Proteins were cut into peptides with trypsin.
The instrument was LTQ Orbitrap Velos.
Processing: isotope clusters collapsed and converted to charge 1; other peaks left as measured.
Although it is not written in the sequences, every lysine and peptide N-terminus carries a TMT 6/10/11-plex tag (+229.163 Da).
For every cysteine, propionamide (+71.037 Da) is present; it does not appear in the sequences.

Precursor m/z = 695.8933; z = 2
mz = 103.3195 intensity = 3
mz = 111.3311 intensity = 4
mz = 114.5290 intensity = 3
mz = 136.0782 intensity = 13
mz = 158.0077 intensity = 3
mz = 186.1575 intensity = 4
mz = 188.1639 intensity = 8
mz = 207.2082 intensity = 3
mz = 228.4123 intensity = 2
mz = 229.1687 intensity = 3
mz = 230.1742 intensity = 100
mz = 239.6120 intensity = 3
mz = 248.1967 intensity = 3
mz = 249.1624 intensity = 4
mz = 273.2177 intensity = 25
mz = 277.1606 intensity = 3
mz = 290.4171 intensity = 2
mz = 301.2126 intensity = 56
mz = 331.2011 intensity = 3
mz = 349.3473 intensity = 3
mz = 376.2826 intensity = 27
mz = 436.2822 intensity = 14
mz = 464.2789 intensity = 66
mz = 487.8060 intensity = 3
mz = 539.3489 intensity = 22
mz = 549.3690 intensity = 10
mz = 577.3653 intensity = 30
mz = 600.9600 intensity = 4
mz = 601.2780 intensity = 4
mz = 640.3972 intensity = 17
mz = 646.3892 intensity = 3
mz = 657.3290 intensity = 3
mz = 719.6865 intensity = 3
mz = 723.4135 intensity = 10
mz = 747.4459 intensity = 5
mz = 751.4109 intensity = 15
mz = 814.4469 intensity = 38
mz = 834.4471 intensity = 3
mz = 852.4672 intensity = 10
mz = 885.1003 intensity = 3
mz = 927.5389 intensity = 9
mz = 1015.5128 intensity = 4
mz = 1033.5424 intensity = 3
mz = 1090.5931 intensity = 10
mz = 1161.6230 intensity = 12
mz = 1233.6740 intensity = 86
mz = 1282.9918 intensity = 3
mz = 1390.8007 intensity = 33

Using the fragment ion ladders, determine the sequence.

Taking the precursor at m/z 695.8933 with its charge of 2+, we get a neutral mass of 1389.772 Da.

Reading the y ions from the C-terminus, with water plus a proton (19.018) as the start:
y1 376.2826: +357.2648 = K(+229.16)
y2 539.3489: +163.0663 = Y
y3 640.3972: +101.0483 = T
y4 814.4469: +174.0497 = C(+71.04)
y5 927.5389: +113.0920 = L/I
y6 1090.5931: +163.0542 = Y
Difference between MH+ and the last y ion: 300.19 = A with the terminal +229.16

We read the b series from the N-terminus, starting from a proton (1.007):
b1 301.2126: +300.2053 = A with the terminal +229.16
b2 464.2789: +163.0663 = Y
b3 577.3653: +113.0864 = L/I
b4 751.4109: +174.0456 = C(+71.04)
b5 852.4672: +101.0563 = T
The last b ion falls 520.30 short of MH+ minus water, which corresponds to a gap, perhaps K(+229.16) + Y

It matches AYICTYK, which is 1389.773 Da by calculation. Telling L from I takes more than these masses.

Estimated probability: 0.99
Ion assignments: 376.2826 y1 | 539.3489 y2 | 640.3972 y3 | 814.4469 y4 | 927.5389 y5 | 1090.5931 y6 | 301.2126 b1 | 464.2789 b2 | 577.3653 b3 | 751.4109 b4 | 852.4672 b5 | 834.4471 b5-18 | 273.2177 a1 | 436.2822 a2 | 549.3690 a3 | 723.4135 a4 | 1390.8007 prec | 249.1624 internal YI-28 | 277.1606 internal YI | 136.0782 immonium Y | 230.1742 cleaved tag